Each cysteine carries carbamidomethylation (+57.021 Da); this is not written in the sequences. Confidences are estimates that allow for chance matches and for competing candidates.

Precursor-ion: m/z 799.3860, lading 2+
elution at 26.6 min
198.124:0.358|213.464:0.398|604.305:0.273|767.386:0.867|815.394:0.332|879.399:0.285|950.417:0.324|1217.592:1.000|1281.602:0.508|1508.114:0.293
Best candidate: KSTPYAAGM(+15.99)AAESAAR
Assignment confidence: probable
Modified residues: oxidation on M9
Molecular formula: C66H108N20O24S
Calculated mass: 1596.7566 Da
Mass error: +0.5 ppm
Matched intensity: 78%
Bond coverage: 4 of 15
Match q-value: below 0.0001
Observed mass: 1596.757 Da
Order not fixed by the main ion series: K1-A6, G8-A10, A11-S13, A14-R16
Fragment ions: 604.305 is y6; 879.399 is y9; 950.417 is y10; 1281.602 is b13; 1217.592 is y13-CH4SO; 198.124 is b2-H2O; 767.386 is precursor-CH4SO++

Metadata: Sample origin: Microbacterium sp. The protein sample was treated with trypsin for digestion. Analysis was carried out on Q Exactive HF.